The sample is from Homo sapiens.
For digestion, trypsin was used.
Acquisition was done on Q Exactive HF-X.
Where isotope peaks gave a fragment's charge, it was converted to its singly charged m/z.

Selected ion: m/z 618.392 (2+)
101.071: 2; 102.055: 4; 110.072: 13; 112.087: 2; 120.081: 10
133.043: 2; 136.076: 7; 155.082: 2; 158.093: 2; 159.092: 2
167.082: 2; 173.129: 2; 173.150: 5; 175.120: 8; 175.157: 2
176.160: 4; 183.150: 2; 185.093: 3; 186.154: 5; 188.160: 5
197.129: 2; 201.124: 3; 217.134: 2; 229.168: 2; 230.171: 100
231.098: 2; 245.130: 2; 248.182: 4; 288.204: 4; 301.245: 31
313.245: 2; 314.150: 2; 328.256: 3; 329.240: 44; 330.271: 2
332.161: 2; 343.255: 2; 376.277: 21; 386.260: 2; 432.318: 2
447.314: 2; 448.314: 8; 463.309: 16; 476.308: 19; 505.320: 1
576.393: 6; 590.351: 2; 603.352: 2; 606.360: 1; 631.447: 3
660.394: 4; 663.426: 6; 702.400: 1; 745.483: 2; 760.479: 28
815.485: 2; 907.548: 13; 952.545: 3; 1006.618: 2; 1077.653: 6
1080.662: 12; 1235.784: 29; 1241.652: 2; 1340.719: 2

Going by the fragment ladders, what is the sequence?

The precursor sits at m/z 618.392 with charge 2+, so the neutral mass is 1234.769 Da.

Reading from the C-terminal end, the y series starts at water plus a proton (19.018):
y1 376.277: +357.259 = K(+229.16)
y2 463.309: +87.032 = S
y3 576.393: +113.084 = L/I
y4 663.426: +87.033 = S
y5 760.479: +97.053 = P
y6 907.548: +147.069 = F
Remaining mass between the last y ion and MH+: 328.23 = V with the terminal +229.16

Reading the b ions from the N-terminus, with a proton (1.007) as the start:
b1 329.240: +328.233 = V with the terminal +229.16
b2 476.308: +147.068 = F
b4 660.394: +184.086 = possibly P + S
From the final b ion to the full peptide (MH+, water subtracted): 557.37 = an unresolved gap

The matched peptide reads [TMT6plex]-VFPSISK[TMT6plex] and has a calculated mass of 1234.769 Da. Caveat: nothing in these steps tells L from I.

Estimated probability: 99%
Annotated peaks: 376.277 (y1 +K[TMT6plex]); 463.309 (y2 +S); 576.393 (y3 +I); 663.426 (y4 +S); 760.479 (y5 +P); 907.548 (y6 +F); 329.240 (b1 +[TMT6plex]-V); 476.308 (b2 +F); 660.394 (b4 +PS); 301.245 (a1); 448.314 (a2); 1235.784 (precursor); 167.082 (int. PS-H2O); 173.129 (int. SI-CO); 185.093 (int. PS); 201.124 (int. SI); 217.134 (int. FP-CO); 245.130 (int. FP); 314.150 (int. FPS-H2O); 332.161 (int. FPS); 120.081 (imm F); 230.171 (intact tag)